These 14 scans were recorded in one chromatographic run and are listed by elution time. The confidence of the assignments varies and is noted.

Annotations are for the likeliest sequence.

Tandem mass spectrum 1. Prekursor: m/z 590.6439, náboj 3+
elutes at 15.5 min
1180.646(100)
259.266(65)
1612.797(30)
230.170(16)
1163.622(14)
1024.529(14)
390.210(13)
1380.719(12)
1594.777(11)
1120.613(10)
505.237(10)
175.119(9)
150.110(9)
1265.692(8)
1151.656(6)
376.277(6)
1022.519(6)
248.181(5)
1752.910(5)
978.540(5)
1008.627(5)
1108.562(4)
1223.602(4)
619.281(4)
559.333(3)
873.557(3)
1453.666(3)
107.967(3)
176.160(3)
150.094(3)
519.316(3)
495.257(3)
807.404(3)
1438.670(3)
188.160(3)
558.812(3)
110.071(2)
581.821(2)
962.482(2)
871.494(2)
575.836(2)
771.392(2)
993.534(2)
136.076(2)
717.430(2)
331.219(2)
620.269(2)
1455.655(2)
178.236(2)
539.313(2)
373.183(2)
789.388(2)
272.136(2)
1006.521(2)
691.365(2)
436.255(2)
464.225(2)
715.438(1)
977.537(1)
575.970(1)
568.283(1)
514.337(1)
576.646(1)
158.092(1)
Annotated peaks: y1 +R (175.119), y3 +TN (390.210), y4 +D (505.237), y5 +N[Deamidated] (620.269), b1 +[TMT6plex]-T (331.219), b4 +ANK[TMT6plex] (873.557), b6++ +YN (575.836), b7 +N[Deamidated] (1265.692), b8 +D (1380.719), y1-NH3 (158.092), y2-NH3 (272.136), y3-NH3 (373.183), Imm-Y (136.076), cleaved tag (230.170)
Putative peptide: [TMT6plex]-TANK[TMT6plex]YNN[Deamidated]DTNR (confidence 0.60); alternatively [TMT6plex]-TANK[TMT6plex]YN[Deamidated]NDTNR (confidence 0.30)
The doubt is over which residue is modified.

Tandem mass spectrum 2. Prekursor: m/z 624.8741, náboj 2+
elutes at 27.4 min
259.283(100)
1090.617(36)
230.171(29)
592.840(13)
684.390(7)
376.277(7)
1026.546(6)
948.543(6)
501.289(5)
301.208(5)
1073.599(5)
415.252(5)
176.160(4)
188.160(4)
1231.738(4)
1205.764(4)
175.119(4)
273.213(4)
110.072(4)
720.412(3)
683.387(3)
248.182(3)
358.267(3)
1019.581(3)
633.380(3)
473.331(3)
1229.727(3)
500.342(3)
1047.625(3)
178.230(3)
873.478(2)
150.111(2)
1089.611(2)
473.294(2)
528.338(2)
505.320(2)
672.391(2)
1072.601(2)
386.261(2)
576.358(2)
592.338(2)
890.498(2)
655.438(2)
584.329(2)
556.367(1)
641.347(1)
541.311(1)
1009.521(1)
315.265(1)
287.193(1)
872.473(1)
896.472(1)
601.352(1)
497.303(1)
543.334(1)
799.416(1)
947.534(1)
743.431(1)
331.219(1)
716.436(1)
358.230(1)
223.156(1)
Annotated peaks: y1 +K[TMT6plex] (376.277), y2 +E (505.320), y3 +A (576.358), y4 +G (633.380), y5 +S (720.412), y8 +GGI (947.534), b1 +[TMT6plex]-A (301.208), b2 +G (358.230), b3 +G (415.252), b4 +I (528.338), b6 +SG (672.391), b7 +A (743.431), b8 +E (872.473), y1-H2O (358.267), a1 (273.213), a4 (500.342), cleaved tag (230.171), b8 isotope (873.478), y8 isotope (948.543)
Putative peptide: [TMT6plex]-AGGISGAEK[TMT6plex] isolated at M+1 (confidence 0.90)
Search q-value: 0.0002

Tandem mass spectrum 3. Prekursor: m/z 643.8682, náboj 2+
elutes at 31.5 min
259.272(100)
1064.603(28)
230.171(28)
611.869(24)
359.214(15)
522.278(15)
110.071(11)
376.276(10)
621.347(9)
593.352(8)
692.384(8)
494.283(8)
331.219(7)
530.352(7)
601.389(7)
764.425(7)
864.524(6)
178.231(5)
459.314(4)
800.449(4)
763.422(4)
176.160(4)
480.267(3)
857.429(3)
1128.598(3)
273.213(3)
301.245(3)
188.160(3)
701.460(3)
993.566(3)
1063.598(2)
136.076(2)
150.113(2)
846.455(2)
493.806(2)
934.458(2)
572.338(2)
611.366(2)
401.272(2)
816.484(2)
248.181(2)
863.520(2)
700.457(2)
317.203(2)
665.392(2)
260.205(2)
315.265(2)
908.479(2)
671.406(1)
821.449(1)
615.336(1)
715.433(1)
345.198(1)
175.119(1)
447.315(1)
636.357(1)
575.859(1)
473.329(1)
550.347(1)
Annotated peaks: y1 +K[TMT6plex] (376.276), y4 +AAM[Oxidation] (665.392), b1 +[TMT6plex]-E (359.214), b2 +Y (522.278), b3 +V (621.347), b4 +A (692.384), b5 +A (763.422), y2-CH4SO (459.314), y3-CH4SO (530.352), y4-CH4SO (601.389), y5-CH4SO (700.457), y6-CH4SO (863.520), b6-CH4SO (846.455), a1 (331.219), a2 (494.283), a3 (593.352), precursor-CH4SO++ (611.366), Imm-Y (136.076), cleaved tag (230.171), precursor-CH4SO++ isotope (611.869), y5-CH4SO isotope (701.460), b5 isotope (764.425), y6-CH4SO isotope (864.524)
Putative peptide: [TMT6plex]-EYVAAM[Oxidation]K[TMT6plex] isolated at M+1 (confidence 0.99)
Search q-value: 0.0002

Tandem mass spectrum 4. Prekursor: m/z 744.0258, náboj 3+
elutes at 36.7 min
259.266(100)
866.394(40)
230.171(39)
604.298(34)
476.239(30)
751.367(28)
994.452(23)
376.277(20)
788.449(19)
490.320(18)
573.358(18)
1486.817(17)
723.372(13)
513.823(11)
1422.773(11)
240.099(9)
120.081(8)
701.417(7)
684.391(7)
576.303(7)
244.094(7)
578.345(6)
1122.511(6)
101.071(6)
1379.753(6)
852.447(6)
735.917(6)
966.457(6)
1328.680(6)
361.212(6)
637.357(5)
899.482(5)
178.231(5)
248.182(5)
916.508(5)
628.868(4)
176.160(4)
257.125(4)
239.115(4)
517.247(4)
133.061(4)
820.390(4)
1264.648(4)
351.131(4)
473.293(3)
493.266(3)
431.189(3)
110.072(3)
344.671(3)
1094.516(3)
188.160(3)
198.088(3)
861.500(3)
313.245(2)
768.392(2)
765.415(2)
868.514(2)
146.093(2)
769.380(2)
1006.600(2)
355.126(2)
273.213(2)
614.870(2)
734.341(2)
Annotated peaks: y1 +K[TMT6plex] (376.277), y2 +N (490.320), y3 +M[Oxidation] (637.357), y4 +Q (765.415), y5 +S (852.447), b1 +[TMT6plex]-M (361.212), b2 +D (476.239), b3 +Q (604.298), b4 +F (751.367), b5 +N[Deamidated] (866.394), b6 +Q (994.452), b7 +Q (1122.511), y2-NH3 (473.293), y3-CH4SO (573.358), y4-CH4SO (701.417), y5-CH4SO (788.449), y6-CH4SO (916.508), b4-NH3 (734.341), a3 (576.303), a4 (723.372), a6 (966.457), a7 (1094.516), Imm-Q (101.071), Imm-F (120.081), cleaved tag (230.171)
Putative peptide: [TMT6plex]-MDQFN[Deamidated]QQQQSQM[Oxidation]NK[TMT6plex] (confidence 0.99)
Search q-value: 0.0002

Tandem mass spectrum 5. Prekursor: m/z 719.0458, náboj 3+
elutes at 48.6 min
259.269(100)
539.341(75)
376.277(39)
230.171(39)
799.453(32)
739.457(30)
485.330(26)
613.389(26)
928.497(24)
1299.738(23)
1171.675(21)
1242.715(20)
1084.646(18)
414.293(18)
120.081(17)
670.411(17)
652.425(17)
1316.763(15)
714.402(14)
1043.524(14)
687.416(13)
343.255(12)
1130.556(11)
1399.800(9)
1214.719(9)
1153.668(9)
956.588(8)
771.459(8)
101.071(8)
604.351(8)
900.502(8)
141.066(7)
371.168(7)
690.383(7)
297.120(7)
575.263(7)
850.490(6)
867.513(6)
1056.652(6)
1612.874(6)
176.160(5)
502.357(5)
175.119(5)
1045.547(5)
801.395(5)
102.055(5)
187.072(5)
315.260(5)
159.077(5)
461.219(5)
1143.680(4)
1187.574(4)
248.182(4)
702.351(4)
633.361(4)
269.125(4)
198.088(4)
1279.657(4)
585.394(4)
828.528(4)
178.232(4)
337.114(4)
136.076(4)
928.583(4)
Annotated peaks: y1 +K[TMT6plex] (376.277), y2 +Y (539.341), y3 +I (652.425), y4 +S (739.457), y5 +Q (867.513), b1 +[TMT6plex]-L (343.255), b2 +A (414.293), b3 +A (485.330), b4 +Q (613.389), b5 +G (670.411), b6 +E (799.453), b7 +E (928.497), b8 +N[Deamidated] (1043.524), b9 +S (1130.556), b10 +G (1187.574), y5-NH3 (850.490), a1 (315.260), a4 (585.394), a6 (771.459), a7 (900.502), GT-H2O internal (141.066), GT internal (159.077), GE internal (187.072), Imm-Q (101.071), Imm-E (102.055), Imm-Y (136.076), cleaved tag (230.171)
Putative peptide: [TMT6plex]-LAAQGEEN[Deamidated]SGTQSIYK[TMT6plex] (confidence 0.99)
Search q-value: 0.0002

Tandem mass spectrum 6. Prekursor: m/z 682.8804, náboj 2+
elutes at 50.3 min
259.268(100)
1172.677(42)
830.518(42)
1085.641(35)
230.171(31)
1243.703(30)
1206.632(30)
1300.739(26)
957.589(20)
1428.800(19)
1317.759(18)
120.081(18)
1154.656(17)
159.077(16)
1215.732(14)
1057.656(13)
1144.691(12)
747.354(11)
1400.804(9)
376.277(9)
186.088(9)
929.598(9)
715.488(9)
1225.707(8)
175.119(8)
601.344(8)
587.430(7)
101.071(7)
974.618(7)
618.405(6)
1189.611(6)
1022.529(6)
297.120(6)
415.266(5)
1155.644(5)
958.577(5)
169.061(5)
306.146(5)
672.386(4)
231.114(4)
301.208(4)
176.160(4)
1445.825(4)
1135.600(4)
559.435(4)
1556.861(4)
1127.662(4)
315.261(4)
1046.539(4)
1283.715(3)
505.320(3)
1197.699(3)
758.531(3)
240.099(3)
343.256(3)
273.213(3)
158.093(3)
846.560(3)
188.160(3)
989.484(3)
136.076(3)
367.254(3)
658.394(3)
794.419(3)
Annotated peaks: y1 +K[TMT6plex] (376.277), y2 +E (505.320), y3 +L (618.405), b1 +[TMT6plex]-A (301.208), b4 +W[Oxidation]ED (747.354), b6 +LE (989.484), y6-H2O (1046.539), a1 (273.213), cleaved tag (230.171)
Putative peptide: [TMT6plex]-AW[Oxidation]EDLEK[TMT6plex] (confidence 0.40)

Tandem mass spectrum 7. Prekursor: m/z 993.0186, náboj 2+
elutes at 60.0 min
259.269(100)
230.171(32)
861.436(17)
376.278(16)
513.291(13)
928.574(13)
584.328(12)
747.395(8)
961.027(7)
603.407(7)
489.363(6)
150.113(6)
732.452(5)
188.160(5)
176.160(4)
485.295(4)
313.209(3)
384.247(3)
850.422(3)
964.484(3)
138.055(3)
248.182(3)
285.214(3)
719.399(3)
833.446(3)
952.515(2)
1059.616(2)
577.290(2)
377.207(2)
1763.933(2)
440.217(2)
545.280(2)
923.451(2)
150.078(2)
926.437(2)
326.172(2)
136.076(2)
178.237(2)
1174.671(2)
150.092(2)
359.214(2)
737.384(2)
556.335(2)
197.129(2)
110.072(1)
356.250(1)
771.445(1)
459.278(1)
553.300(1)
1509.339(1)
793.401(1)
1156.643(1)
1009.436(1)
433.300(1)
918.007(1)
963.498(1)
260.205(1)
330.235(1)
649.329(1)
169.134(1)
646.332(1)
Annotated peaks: y1 +K[TMT6plex] (376.278), y2 +I (489.363), y3 +N (603.407), y4 +E (732.452), y6 +PV (928.574), y7 +M (1059.616), b1 +[TMT6plex]-M[Oxidation] (377.207), b3 +AE (577.290), y8-NH3 (1156.643), b2-CH4SO (384.247), b3-CH4SO (513.291), b4-CH4SO (584.328), b5-CH4SO (747.395), b6-CH4SO (861.436), Imm-Y (136.076), cleaved tag (230.171)
Putative peptide: [TMT6plex]-M[Oxidation]AEAYNMPVENIK[TMT6plex] isolated at M+1 (confidence 0.99)
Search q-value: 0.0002

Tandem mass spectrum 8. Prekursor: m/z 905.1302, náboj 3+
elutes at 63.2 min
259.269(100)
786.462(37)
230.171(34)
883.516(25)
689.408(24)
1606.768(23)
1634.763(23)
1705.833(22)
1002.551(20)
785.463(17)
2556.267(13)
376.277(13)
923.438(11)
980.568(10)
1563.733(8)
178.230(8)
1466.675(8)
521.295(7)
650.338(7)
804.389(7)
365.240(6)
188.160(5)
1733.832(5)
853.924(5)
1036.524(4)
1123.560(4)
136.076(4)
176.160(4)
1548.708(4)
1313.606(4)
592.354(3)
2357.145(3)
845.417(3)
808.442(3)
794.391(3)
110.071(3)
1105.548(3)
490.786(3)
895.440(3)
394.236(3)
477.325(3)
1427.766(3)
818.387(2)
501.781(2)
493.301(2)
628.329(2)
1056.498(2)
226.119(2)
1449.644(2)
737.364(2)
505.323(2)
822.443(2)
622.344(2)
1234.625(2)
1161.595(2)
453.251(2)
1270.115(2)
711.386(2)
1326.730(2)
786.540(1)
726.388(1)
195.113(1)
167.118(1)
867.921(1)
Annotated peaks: no assignments
Putative peptide: unassigned

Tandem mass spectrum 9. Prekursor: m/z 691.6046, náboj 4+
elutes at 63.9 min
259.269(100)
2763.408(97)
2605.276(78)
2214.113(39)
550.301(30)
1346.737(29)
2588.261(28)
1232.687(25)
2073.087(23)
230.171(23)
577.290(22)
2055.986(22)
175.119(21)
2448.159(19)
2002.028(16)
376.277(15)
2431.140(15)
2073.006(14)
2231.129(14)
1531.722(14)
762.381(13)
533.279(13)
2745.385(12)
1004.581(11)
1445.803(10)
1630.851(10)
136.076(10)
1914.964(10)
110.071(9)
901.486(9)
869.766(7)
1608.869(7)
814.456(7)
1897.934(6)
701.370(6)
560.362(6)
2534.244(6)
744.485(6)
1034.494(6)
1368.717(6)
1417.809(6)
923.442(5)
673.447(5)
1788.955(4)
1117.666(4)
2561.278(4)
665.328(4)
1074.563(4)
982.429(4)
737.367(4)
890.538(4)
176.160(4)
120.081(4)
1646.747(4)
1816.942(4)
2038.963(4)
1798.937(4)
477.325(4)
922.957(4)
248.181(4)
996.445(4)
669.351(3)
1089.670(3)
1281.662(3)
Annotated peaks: no assignments
Putative peptide: not identified

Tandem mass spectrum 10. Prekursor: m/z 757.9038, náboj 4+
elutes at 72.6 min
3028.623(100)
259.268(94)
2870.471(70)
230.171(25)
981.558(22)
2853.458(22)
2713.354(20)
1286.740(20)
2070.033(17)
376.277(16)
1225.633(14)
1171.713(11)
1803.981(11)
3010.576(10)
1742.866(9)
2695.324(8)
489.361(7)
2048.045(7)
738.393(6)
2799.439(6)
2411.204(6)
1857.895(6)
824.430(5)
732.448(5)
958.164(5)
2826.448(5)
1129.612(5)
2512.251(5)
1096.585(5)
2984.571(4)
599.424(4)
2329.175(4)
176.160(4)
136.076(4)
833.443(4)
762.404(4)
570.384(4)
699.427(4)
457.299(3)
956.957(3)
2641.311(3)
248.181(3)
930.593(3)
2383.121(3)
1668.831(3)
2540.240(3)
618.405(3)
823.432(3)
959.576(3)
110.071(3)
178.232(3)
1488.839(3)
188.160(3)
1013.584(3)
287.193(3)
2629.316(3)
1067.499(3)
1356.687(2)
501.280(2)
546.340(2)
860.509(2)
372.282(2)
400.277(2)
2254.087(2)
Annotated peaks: y1 +K[TMT6plex] (376.277), y2 +L (489.361), y3 +E (618.405), y4 +N (732.448), y5 +Q (860.509), y6 +V (959.576), y7 +D[Cation:Na] (1096.585), y8 +E (1225.633), y13 (1742.866), y14 +D (1857.895), y19 (2629.316), b1 +[TMT6plex]-G (287.193), b2 +L (400.277), b3 +G (457.299), b4 +I (570.384), b5 +E (699.427), b7 +K[TMT6plex]D (1171.713), b8 +D (1286.740), b10 +TT (1488.839), b13 +VTD (1803.981), b15 +ED[Cation:Na] (2070.033), b18 +VQN (2411.204), b19 +E (2540.240), a2 (372.282), a19 (2512.251), cleaved tag (230.171)
Putative peptide: [TMT6plex]-GLGIEK[TMT6plex]DDTTVTDEDVQNELK[TMT6plex] plus a sodium ion in place of a proton (+21.982 Da), site not determined (confidence 0.90)

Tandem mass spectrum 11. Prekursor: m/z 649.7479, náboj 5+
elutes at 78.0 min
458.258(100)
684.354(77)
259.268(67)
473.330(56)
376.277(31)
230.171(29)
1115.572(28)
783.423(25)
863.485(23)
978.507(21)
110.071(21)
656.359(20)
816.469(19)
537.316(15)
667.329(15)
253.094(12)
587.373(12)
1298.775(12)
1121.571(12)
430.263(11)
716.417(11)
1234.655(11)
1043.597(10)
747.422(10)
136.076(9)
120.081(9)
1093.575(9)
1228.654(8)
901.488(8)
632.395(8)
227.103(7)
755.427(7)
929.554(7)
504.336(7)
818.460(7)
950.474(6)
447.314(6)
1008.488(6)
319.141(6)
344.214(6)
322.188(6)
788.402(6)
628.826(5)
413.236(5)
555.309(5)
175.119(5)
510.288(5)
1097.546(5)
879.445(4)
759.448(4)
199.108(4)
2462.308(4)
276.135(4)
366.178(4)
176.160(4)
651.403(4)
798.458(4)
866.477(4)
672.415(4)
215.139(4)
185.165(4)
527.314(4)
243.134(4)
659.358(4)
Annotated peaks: y1 +K[TMT6plex] (376.277), y2 +P (473.330), y3 +N (587.373), y4 +E (716.417), y5 +F (863.485), y6 +D (978.507), y7 +H (1115.572), y8 +I (1228.654), y17 (2462.308), b2 +[TMT6plex]-GG (344.214), b3 +N (458.258), b4 +P (555.309), b5 +E (684.354), b6 +V (783.423), b5-NH3 (667.329), a3 (430.263), a4 (527.314), a5 (656.359), a6 (755.427), PE-CO internal (199.108), IE-CO internal (215.139), PE internal (227.103), IE internal (243.134), HD internal (253.094), IHD internal (366.178), EGK[TMT6plex]N[Deamidated] internal (659.358), Imm-H (110.071), Imm-F (120.081), Imm-Y (136.076), cleaved tag (230.171)
Putative peptide: [TMT6plex]-GGNPEVIEEGK[TMT6plex]N[Deamidated]GYIIHDFENPK[TMT6plex] (confidence 0.85)

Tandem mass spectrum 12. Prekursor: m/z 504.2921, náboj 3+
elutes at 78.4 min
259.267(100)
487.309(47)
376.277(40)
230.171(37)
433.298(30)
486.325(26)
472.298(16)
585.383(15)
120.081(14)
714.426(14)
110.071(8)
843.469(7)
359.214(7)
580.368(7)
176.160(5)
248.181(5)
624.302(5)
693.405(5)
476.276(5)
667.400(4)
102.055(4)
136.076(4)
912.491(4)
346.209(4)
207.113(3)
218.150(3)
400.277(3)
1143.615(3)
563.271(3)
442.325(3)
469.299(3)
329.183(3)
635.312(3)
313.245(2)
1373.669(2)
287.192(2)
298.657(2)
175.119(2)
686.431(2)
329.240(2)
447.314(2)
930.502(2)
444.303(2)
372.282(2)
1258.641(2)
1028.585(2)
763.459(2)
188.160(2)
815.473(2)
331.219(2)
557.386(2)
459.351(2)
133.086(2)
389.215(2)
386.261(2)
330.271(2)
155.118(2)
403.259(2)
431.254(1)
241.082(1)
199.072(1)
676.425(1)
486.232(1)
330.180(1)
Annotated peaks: y1 +K[TMT6plex] (376.277), y2 +G (433.298), y3 +F (580.368), y4 +S (667.400), b1 +[TMT6plex]-E (359.214), b2 +L (472.298), b3 +L (585.383), b4 +E (714.426), b5 +E (843.469), b6 +S (930.502), b6-H2O (912.491), a1 (331.219), a2 (444.303), a3 (557.386), a4 (686.431), a5 (815.473), Imm-E (102.055), Imm-F (120.081), cleaved tag (230.171)
Putative peptide: [TMT6plex]-ELLEESFGK[TMT6plex] isolated at M+1 (confidence 0.99)
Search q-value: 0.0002

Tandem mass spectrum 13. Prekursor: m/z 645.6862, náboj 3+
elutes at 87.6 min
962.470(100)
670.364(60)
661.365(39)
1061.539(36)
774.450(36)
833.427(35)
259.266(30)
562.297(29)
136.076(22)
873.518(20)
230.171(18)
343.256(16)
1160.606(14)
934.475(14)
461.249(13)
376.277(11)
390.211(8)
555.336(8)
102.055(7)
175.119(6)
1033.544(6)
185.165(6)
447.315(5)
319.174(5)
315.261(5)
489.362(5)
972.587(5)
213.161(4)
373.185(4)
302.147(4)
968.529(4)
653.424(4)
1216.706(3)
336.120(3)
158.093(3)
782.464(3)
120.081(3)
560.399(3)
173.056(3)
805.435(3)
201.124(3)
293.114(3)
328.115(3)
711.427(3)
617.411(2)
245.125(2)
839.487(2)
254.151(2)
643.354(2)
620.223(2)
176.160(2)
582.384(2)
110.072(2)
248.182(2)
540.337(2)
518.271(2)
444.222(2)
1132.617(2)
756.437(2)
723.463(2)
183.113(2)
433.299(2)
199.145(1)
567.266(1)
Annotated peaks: y1 +R (175.119), y3 +GS (319.174), y4 +A (390.211), y5 +A (461.249), y6 +T (562.297), y7 +V (661.365), y8 +I (774.450), y9 +V (873.518), y10 +V (972.587), b1 +[TMT6plex]-L (343.256), b3 +PD (555.336), b4 +D (670.364), b5 +Y (833.427), b6 +E (962.470), b7 +V (1061.539), b8 +V (1160.606), y1-NH3 (158.093), y2-NH3 (245.125), y3-NH3 (302.147), y4-NH3 (373.185), y5-NH3 (444.222), y7-H2O (643.354), y8-H2O (756.437), a1 (315.261), a5 (805.435), a6 (934.475), a7 (1033.544), a8 (1132.617), VT-H2O internal (183.113), VI-CO internal (185.165), VV internal (199.145), VT internal (201.124), VI internal (213.161), YE internal (293.114), PDD internal (328.115), PDDYE internal (620.223), Imm-E (102.055), Imm-Y (136.076), cleaved tag (230.171)
Putative peptide: [TMT6plex]-LPDDYEVVIVTAAGSR isolated at M+1 (confidence 0.99)
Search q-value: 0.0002

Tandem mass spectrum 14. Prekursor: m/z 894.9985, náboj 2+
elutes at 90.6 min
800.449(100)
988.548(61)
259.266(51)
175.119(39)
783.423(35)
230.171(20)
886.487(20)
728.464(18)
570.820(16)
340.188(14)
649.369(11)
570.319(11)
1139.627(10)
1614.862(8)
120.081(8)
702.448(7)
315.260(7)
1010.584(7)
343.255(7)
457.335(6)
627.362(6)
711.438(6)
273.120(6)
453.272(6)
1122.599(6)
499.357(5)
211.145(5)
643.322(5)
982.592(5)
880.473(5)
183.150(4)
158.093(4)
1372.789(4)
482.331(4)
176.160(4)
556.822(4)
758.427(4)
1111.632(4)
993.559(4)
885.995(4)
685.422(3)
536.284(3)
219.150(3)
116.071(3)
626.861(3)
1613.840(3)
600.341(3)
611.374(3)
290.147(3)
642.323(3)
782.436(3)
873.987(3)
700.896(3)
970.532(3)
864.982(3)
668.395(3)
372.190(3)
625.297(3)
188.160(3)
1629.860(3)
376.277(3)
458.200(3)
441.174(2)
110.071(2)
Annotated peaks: y1 +R (175.119), y2 +D (290.147), y4 +FV (536.284), y5 +I (649.369), y8 +PLE (988.548), b1 +[TMT6plex]-I (343.255), b2 +R (499.357), b4 +EG (685.422), b5 +D (800.449), b7 +PL (1010.584), b8 +E (1139.627), b8++ (570.319), b9++ +I (626.861), y1-NH3 (158.093), y2-NH3 (273.120), y3-NH3 (372.190), y8-H2O (970.532), b2-NH3 (482.331), b3-NH3 (611.374), b4-NH3 (668.395), b5-H2O (782.436), b5-NH3 (783.423), b6-NH3 (880.473), b7-NH3 (993.559), b8-NH3 (1122.599), a1 (315.260), a7 (982.592), a8 (1111.632), PL-CO internal (183.150), PL internal (211.145), PLE internal (340.188), PLEI internal (453.272), REGD internal (458.200), PLEIF internal (600.341), Imm-F (120.081), cleaved tag (230.171), b8++ isotope (570.820), b9++ isotope (627.362)
Putative peptide: [TMT6plex]-IREGDPLEIFVDR isolated at M+1 (confidence 0.99)
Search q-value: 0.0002

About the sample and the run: This one is from Bacillus subtilis PY79. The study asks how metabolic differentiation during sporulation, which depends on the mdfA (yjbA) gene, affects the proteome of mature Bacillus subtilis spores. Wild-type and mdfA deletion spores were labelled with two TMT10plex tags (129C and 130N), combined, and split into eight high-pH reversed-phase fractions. Sample details: strain: PY79; material: mature spores; extract: high pH reversed-phase peptide fraction; fraction: 3. The digestion used trypsin. Measurements were performed with Orbitrap Fusion as the instrument.